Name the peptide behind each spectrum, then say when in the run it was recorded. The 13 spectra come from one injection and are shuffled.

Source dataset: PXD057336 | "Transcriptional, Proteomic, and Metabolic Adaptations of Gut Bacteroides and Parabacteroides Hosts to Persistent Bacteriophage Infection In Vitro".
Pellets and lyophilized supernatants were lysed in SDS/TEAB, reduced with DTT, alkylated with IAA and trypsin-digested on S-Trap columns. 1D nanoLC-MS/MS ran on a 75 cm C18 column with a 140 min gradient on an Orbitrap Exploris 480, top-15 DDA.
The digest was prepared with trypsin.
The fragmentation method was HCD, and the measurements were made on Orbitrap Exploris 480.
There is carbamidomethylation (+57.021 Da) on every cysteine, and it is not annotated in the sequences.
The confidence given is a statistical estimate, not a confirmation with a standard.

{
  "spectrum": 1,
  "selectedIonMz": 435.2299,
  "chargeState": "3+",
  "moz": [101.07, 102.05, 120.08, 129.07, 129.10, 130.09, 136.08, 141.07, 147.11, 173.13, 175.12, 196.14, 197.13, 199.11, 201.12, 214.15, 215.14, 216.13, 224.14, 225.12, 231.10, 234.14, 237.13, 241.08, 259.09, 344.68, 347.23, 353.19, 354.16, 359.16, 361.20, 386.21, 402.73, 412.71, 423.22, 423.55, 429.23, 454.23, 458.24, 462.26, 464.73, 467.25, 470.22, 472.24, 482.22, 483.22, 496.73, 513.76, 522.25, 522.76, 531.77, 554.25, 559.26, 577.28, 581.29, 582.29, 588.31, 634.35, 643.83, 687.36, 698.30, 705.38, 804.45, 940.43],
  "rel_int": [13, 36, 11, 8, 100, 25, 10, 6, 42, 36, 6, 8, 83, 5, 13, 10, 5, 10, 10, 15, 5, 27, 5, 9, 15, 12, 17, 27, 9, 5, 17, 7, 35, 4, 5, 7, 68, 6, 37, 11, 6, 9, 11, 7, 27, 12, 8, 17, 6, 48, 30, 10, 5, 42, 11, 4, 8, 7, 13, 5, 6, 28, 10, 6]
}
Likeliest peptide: QLEEVKDDLSK
Conf.: 99%
Marked peaks:
- 129.10: y1-H2O
- 429.23: precursor-H2O^3
- 522.76: y9-H2O^2
- 147.11: y1
- 577.28: y5
- 458.24: y8-H2O^2
- 102.05: imm. E
- 173.13: int(LS-CO)
- 402.73: y7^2
- 531.77: y9^2
- 705.38: y6
- 234.14: y2
- 482.22: b4-H2O
- 353.19: y6^2
- 130.09: y1-NH3
- 347.23: y3
- 225.12: b2-NH3
- 259.09: int(EE)
- 101.07: a1
- 201.12: int(LS)
- 344.68: y6-NH3^2
- 462.26: y4
- 470.22: b8-H2O^2
- 581.29: b5-H2O
- 804.45: y7
- 224.14: b2-H2O
- 214.15: a2
- 216.13: y2-H2O
- 241.08: int(EE-H2O)
- 467.25: y8^2
- 354.16: b3-NH3
- 588.31: y10^2
- 472.24: int(EVKD)
- 940.43: b8-NH3
- 231.10: int(EE-CO)
- 687.36: y6-H2O
- 359.16: int(KDD)
- 412.71: b7-H2O^2
Recorded at 43.1 min

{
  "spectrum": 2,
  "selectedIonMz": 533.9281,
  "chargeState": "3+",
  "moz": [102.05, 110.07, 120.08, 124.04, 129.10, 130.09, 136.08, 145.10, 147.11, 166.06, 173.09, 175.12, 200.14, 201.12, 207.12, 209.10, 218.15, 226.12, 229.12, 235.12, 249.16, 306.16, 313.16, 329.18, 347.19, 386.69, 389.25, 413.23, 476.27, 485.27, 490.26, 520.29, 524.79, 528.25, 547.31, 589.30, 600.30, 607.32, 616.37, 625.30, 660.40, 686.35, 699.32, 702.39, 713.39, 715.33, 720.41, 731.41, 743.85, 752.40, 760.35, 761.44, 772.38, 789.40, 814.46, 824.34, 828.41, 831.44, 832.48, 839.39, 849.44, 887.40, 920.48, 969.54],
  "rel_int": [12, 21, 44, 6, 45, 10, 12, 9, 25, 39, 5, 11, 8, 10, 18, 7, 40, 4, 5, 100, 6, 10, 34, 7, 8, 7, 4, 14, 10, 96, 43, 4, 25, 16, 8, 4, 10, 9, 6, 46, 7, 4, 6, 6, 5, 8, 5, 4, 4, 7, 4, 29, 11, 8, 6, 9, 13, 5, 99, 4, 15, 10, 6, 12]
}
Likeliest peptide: IDKNEIDFPDTHR
Conf.: 99%
Marked peaks:
- 485.27: int(KNEI)
- 625.30: y5
- 120.08: imm. F
- 313.16: y5^2
- 110.07: imm. H
- 528.25: y4
- 413.23: y3
- 828.41: b7
- 102.05: imm. E
- 772.38: y6
- 175.12: y1
- 887.40: y7
- 600.30: b5
- 201.12: a2
- 386.69: y6^2
- 229.12: b2
- 713.39: b6
- 743.85: y12^2
Recorded at 47.7 min

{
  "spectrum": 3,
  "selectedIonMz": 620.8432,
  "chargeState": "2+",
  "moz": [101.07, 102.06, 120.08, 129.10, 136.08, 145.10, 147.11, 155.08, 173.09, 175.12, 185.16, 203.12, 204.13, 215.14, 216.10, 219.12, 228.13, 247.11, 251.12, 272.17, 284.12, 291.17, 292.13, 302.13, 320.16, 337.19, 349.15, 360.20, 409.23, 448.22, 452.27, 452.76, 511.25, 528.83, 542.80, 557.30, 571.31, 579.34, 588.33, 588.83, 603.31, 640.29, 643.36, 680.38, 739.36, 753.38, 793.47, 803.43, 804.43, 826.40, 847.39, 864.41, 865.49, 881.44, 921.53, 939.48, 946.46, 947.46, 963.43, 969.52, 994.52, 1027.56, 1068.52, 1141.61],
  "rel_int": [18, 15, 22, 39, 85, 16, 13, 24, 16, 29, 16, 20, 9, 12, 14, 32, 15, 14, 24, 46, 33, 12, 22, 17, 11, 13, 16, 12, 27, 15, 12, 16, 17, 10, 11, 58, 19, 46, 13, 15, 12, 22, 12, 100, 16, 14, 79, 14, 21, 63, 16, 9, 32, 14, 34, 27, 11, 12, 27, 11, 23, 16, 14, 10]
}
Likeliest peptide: VGYQLTGIHPR
Conf.: 99%
Marked peaks:
- 680.38: y6
- 136.08: imm. Y
- 793.47: y7
- 272.17: y2
- 579.34: y5
- 129.10: a2
- 921.53: y8
- 175.12: y1
- 409.23: y3
- 571.31: y10^2
- 101.07: imm. Q
- 349.15: int(GYQ)
- 452.76: y8-NH3^2
- 448.22: b4
- 452.27: y8-H2O^2
- 320.16: b3
- 969.52: b9
- 542.80: y9^2
- 1141.61: y10
Another precursor seems to contribute: ATEISVEGYSGK, 2+, precursor 620.81. Ions: y1 147.11, b2 173.09, y2 204.13, y3 291.17, b3 302.13, y5 511.25, y6 640.29, y7 739.36, y8 826.40, y9 939.48, y10 1068.52
Recorded at 49.8 min

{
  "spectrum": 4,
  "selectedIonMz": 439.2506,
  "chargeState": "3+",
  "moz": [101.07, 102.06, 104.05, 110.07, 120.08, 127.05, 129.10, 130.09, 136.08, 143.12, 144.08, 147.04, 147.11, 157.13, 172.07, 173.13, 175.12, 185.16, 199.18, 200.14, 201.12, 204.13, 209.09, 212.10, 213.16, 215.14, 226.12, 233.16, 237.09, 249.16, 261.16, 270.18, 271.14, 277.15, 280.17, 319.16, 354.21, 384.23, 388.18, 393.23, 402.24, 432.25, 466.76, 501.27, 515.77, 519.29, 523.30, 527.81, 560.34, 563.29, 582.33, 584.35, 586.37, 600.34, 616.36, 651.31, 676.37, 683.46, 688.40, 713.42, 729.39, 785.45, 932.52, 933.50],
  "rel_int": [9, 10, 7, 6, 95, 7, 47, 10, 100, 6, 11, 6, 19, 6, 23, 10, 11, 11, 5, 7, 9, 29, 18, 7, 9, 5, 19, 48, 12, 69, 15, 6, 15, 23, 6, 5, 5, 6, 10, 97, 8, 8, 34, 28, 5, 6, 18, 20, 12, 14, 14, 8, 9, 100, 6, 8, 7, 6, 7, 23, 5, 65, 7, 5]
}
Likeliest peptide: NGVLFPQKIDGK
Conf.: 99%
Marked peaks:
- 393.23: y7^2
- 120.08: imm. F
- 785.45: y7
- 129.10: y1-H2O
- 466.76: y8^2
- 204.13: y2
- 172.07: b2
- 147.11: y1
- 523.30: y9^2
- 271.14: b3
- 582.33: int(PQKID)
- 560.34: y5
- 144.08: a2
- 130.09: y1-NH3
- 101.07: imm. Q
- 432.25: y4
- 932.52: y8
- 688.40: y6
- 384.23: b4
- 270.18: int(GVL)
- 354.21: int(PQK)
- 319.16: y3
Recorded at 53.5 min

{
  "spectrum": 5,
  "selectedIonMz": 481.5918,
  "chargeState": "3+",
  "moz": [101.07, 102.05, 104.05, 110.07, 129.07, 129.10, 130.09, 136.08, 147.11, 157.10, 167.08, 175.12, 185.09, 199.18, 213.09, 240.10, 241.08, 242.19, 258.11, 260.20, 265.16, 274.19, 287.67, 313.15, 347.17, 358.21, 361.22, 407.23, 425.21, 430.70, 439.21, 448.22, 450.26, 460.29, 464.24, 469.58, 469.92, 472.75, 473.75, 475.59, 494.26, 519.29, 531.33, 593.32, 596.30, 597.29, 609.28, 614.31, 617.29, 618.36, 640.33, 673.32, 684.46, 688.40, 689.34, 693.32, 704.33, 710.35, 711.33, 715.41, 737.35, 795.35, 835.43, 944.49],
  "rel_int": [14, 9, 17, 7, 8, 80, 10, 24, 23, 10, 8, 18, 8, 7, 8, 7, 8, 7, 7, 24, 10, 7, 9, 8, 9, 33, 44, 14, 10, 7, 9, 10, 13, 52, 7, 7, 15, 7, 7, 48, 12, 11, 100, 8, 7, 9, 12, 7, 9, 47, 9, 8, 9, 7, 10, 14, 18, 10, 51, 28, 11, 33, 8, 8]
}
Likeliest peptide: QELKDNPSAVSVR
Conf.: 99%
Marked peaks:
- 531.33: y5
- 460.29: y4
- 711.33: b6-NH3
- 475.59: precursor-H2O^3
- 618.36: y6
- 361.22: y3
- 358.21: y7^2
- 715.41: y7
- 175.12: y1
- 101.07: a1
- 157.10: int(PS-CO)
- 710.35: b6-H2O
- 448.22: b8-NH3^2
- 597.29: b5-NH3
- 102.05: imm. E
- 185.09: int(PS)
- 241.08: b2-NH3
- 167.08: int(PS-H2O)
- 944.49: y9
- 593.32: y11^2
- 596.30: b5-H2O
- 258.11: b2
- 472.75: y9^2
- 464.24: y9-NH3^2
- 614.31: b5
- 242.19: int(LK)
- 240.10: b2-H2O
- 274.19: y2
Another precursor seems to contribute: VKQYMGEDSPYK, 3+, precursor 482.23. Ions: y1 147.11, y3 407.23, y4 494.26, b4 519.29, y7 795.35
Recorded at 40.3 min

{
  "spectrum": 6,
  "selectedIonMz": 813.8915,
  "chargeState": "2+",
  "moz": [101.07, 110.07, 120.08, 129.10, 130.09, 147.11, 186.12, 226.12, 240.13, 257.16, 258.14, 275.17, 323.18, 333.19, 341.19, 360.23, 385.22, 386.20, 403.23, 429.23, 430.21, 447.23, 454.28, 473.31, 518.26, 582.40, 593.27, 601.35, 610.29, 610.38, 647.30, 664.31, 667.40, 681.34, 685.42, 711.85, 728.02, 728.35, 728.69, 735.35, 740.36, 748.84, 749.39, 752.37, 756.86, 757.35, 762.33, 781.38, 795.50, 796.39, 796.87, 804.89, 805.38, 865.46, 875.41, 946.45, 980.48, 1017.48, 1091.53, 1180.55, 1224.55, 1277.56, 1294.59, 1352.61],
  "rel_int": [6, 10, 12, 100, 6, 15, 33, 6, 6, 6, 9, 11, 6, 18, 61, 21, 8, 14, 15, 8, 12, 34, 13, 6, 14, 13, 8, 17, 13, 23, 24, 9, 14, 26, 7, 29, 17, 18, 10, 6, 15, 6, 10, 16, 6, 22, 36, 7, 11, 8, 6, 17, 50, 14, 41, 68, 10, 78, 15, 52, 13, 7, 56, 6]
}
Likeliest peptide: FGKNYAALDEDQQK
Conf.: 99%
Marked peaks:
- 129.10: y1-H2O
- 1017.48: y9
- 946.45: y8
- 1294.59: y11
- 1180.55: y10
- 805.38: precursor-NH3^2
- 875.41: y7
- 762.33: y6
- 447.23: b4
- 186.12: int(GK)
- 711.85: y12^2
- 681.34: b6
- 647.30: y5
- 333.19: b3
- 804.89: precursor-H2O^2
- 752.37: b7
- 740.36: y13^2
- 147.11: y1
- 403.23: y3
- 518.26: y4
- 865.46: b8
- 386.20: y3-NH3
- 1224.55: b11
- 430.21: b4-NH3
- 120.08: imm. F
- 275.17: y2
- 980.48: b9
- 258.14: y2-NH3
- 664.31: b6-NH3
- 429.23: b4-H2O
- 385.22: y3-H2O
- 593.27: b5-NH3
- 1277.56: y11-NH3
- 1352.61: b12
- 257.16: y2-H2O
- 735.35: b7-NH3
- 101.07: imm. Q
- 130.09: y1-NH3
Recorded at 43.4 min

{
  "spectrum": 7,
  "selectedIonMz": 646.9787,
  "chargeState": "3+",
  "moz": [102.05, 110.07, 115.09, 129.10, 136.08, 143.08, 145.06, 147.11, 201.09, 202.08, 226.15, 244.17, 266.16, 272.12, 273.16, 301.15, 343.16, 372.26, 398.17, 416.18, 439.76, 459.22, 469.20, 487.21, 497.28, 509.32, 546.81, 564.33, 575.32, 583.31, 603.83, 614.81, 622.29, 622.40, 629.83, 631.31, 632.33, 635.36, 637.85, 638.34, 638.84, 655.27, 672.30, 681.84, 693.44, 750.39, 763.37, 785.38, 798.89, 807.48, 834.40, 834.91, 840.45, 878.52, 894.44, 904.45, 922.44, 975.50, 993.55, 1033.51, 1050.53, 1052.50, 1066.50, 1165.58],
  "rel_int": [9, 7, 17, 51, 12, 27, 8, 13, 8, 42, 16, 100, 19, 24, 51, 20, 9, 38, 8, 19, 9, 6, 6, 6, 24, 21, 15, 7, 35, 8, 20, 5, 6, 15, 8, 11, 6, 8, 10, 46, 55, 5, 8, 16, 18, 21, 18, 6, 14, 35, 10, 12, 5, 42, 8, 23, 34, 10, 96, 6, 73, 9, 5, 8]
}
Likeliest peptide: AAEAAYTGTQAPVEEM(+15.99)RK
Conf.: 99%
Marked peaks:
- 129.10: y1-H2O
- 143.08: b2
- 272.12: b3
- 904.45: y7
- 763.37: y13^2
- 115.09: a2
- 681.84: y12^2
- 798.89: y14^2
- 147.11: y1
- 136.08: imm. Y
- 834.91: y15^2 isotope
- 631.31: y11^2
- 834.40: y15^2
- 343.16: b4
- 102.05: imm. E
- 840.45: y7-CH4SO
Recorded at 41.2 min

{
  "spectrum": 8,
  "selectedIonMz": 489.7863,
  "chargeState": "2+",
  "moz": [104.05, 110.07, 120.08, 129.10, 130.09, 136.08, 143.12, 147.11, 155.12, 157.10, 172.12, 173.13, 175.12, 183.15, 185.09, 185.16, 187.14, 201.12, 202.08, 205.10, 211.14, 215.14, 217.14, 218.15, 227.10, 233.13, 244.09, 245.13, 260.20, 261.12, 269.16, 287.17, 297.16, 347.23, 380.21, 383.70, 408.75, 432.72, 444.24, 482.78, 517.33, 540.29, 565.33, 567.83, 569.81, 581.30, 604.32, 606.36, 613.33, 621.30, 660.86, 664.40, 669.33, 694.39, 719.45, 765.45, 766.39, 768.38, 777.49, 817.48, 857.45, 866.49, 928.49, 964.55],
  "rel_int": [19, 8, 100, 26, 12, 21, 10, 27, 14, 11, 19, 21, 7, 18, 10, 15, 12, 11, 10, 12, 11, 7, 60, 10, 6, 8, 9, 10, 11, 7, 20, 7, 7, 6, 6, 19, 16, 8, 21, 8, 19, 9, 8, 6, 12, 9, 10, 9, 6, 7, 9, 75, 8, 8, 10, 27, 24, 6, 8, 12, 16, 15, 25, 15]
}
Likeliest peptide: GGSIFSAVLK
Conf.: 99%
Marked peaks:
- 120.08: imm. F
- 664.40: y6
- 147.11: y1
- 129.10: y1-H2O
- 517.33: y5
- 130.09: y1-NH3
- 260.20: y2
- 202.08: b3
- 777.49: y7
- 297.16: b4-H2O
Another precursor seems to contribute: MISPLAYIHPEAK, 3+, precursor 490.60. Ions: y2 218.15, b2 245.13, y4 444.24, y5 581.30, y6 694.39, y7 857.45, y8 928.49
Recorded at 75.4 min

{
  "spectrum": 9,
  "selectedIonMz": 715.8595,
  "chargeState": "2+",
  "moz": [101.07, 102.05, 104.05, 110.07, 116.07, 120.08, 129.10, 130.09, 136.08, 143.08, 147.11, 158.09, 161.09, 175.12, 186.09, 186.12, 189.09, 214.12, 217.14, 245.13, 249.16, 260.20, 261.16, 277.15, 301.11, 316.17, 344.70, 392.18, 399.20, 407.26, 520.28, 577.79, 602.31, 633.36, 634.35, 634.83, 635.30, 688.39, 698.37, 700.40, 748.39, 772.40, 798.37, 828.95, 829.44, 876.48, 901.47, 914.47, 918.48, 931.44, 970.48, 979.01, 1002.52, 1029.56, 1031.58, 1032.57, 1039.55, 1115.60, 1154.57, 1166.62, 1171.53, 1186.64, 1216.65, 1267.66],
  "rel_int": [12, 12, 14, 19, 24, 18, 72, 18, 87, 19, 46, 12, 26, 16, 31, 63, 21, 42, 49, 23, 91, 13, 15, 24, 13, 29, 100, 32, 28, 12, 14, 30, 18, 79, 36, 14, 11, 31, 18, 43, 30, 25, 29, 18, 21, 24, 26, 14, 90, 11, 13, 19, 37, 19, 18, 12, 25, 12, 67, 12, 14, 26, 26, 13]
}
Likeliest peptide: YIDYKDPEFLK
Conf.: 90%
Marked peaks:
- 249.16: a2
- 136.08: imm. Y
- 633.36: y5
- 129.10: y1-H2O
- 1154.57: y9
- 147.11: y1
- 392.18: b3
- 748.39: y6
- 577.79: y9^2
- 798.37: b6
- 1039.55: y8
- 277.15: b2
- 876.48: y7
- 120.08: imm. F
- 130.09: y1-NH3
- 520.28: y8^2
- 1171.53: b9
- 260.20: y2
- 1267.66: y10
- 407.26: y3
- 102.05: imm. E
Recorded at 64.8 min

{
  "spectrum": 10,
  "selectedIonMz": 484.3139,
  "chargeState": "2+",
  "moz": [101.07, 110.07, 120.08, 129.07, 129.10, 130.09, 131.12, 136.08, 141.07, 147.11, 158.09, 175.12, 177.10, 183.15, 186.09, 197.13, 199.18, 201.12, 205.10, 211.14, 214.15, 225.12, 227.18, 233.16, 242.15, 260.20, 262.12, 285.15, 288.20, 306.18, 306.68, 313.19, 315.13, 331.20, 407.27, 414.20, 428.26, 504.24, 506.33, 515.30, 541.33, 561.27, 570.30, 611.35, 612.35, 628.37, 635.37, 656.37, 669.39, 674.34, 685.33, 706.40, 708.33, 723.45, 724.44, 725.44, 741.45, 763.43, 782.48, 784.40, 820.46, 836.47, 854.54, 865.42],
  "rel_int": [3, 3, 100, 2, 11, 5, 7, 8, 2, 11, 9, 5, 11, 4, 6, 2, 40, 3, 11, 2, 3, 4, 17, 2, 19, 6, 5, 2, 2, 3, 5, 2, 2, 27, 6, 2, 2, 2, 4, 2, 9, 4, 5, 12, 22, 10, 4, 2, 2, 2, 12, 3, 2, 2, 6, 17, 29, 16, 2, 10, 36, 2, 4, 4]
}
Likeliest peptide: IILSPIPSK
Conf.: 99%
Marked peaks:
- 199.18: a2
- 741.45: y7
- 331.20: y3
- 227.18: b2
- 129.10: y1-H2O
- 147.11: y1
- 628.37: y6
- 541.33: y5
- 130.09: y1-NH3
- 854.54: y8
- 506.33: b5-H2O
- 723.45: y7-H2O
- 313.19: y3-H2O
Another precursor seems to contribute: NAVDTFFR, 2+, precursor 485.24. Ions: y1 175.12, b2 186.09, b3 285.15, y4 570.30, y5 685.33, y6 784.40
Recorded at 65.9 min

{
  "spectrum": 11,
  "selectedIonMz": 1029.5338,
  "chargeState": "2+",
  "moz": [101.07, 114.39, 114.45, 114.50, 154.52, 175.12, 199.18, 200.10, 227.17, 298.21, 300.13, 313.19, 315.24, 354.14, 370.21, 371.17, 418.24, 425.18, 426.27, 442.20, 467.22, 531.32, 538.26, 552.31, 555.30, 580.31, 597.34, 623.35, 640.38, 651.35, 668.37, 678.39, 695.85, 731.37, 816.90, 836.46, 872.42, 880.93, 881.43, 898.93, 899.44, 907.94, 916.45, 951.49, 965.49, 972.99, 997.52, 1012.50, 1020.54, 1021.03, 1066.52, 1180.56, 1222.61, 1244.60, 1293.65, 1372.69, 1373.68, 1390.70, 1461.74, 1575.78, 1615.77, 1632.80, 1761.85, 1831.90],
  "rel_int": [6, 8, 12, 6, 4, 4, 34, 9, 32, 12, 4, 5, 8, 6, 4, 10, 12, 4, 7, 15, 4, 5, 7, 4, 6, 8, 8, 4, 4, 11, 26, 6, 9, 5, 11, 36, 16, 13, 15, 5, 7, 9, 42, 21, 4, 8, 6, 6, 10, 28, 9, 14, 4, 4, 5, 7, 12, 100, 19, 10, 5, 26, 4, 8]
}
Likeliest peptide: IIAQGNAPLNDDGTFIRDK
Conf.: 99%
Marked peaks:
- 1390.70: y12
- 916.45: y17^2
- 836.46: y7
- 199.18: a2
- 227.17: b2
- 1021.03: precursor-NH3^2
- 1632.80: y15
- 668.37: b7
- 951.49: y8
- 1461.74: y13
- 872.42: y16-NH3^2
- 881.43: y16^2 isotope
- 1180.56: y10
- 880.93: y16^2
- 418.24: y3
- 298.21: b3
- 1373.68: y12-NH3
- 816.90: y15^2
- 651.35: b7-NH3
- 1020.54: precursor-H2O^2
- 371.17: int(AQGN)
- 1575.78: y14
- 200.10: int(AQ)
- 907.94: y17-NH3^2
- 1066.52: y9
- 695.85: y12^2
- 1831.90: y17
- 972.99: y18^2
- 597.34: b6
- 580.31: b6-NH3
- 426.27: b4
- 1372.69: y12-H2O
- 678.39: y5
- 101.07: imm. Q
- 313.19: int(IAQ)
- 1615.77: y15-NH3
- 1293.65: y11
- 531.32: y4
- 731.37: y13^2
- 640.38: a7
- 1222.61: b12
- 300.13: int(QGN)
- 370.21: int(IAQG)
Recorded at 61.9 min

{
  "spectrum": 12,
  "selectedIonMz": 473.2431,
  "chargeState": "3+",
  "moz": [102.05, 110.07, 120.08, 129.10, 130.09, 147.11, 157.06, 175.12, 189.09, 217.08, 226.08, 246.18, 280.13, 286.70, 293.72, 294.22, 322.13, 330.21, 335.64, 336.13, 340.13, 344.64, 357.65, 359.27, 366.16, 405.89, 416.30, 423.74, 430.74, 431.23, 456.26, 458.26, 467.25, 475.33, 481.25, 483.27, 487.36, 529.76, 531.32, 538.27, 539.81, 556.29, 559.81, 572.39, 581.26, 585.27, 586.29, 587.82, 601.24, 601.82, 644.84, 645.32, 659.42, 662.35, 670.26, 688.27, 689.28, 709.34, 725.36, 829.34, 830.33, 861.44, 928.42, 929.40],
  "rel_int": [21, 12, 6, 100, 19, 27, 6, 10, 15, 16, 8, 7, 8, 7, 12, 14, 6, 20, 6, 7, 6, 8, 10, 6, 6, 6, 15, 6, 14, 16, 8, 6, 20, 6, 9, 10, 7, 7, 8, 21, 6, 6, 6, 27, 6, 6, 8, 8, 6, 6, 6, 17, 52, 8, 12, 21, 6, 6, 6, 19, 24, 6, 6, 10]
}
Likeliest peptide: SDHFNSASGVLRK
Conf.: 99%
Marked peaks:
- 129.10: y1-H2O
- 659.42: y6
- 147.11: y1
- 572.39: y5
- 688.27: b6
- 467.25: precursor-H2O^3
- 330.21: y6^2
- 130.09: y1-NH3
- 416.30: y3
- 110.07: imm. H
- 670.26: b6-H2O
- 344.64: b6^2
- 286.70: y5^2
- 336.13: b6-NH3^2
- 120.08: imm. F
- 601.24: b5
- 340.13: b3
- 539.81: y10^2
- 335.64: b6-H2O^2
- 405.89: y11^3
Another precursor seems to contribute: SDRPEEDVKIVK, 3+, precursor 472.26. Ions: y2 246.18, y3 359.27, y4 487.36, b5 585.27, b7 829.34
Recorded at 38.8 min

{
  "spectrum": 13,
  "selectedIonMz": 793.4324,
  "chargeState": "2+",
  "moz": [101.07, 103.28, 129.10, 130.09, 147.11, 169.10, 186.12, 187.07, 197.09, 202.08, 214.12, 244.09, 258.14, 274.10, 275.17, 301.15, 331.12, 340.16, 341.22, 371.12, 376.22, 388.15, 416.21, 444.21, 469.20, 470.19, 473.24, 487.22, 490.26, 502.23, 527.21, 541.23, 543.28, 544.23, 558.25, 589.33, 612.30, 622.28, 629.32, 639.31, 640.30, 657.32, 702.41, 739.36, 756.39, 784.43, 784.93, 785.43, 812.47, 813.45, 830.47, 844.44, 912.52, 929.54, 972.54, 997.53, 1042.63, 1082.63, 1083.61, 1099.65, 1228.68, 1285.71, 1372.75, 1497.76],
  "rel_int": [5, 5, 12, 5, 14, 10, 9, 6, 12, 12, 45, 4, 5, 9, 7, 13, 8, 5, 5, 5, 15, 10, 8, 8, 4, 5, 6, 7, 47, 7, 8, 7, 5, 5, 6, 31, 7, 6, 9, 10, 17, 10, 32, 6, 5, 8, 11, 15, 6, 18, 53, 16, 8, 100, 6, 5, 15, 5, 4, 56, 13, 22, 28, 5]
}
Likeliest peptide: VNSGEGIVQLVNTQK
Conf.: 99%
Marked peaks:
- 929.54: y8
- 1099.65: y10
- 830.47: y7
- 490.26: y4
- 214.12: b2
- 702.41: y6
- 589.33: y5
- 1372.75: y13
- 1285.71: y12
- 813.45: y7-NH3
- 640.30: b7-NH3
- 785.43: precursor-H2O^2 2nd isotope
- 1042.63: y9
- 376.22: y3
- 147.11: y1
- 301.15: b3
- 1228.68: y11
- 202.08: int(NS)
- 197.09: b2-NH3
- 129.10: y1-H2O
- 784.93: precursor-H2O^2 isotope
- 657.32: b7
- 388.15: int(NSGE)
- 639.31: b7-H2O
- 629.32: a7
- 274.10: int(SGE)
- 186.12: a2
- 784.43: precursor-H2O^2
- 331.12: int(SGEG)
- 527.21: b6-NH3
- 912.52: y8-NH3
- 487.22: b5
- 275.17: y2
- 739.36: b8-NH3
- 473.24: y4-NH3
- 812.47: y7-H2O
- 187.07: int(GE)
- 258.14: y2-NH3
- 340.16: b4-H2O
- 544.23: b6
- 470.19: b5-NH3
- 341.22: int(IVQ)
- 756.39: b8
- 130.09: y1-NH3
- 997.53: b10
- 101.07: imm. Q
- 1082.63: y10-NH3
- 244.09: int(GEG)
- 469.20: b5-H2O
Recorded at 65.7 min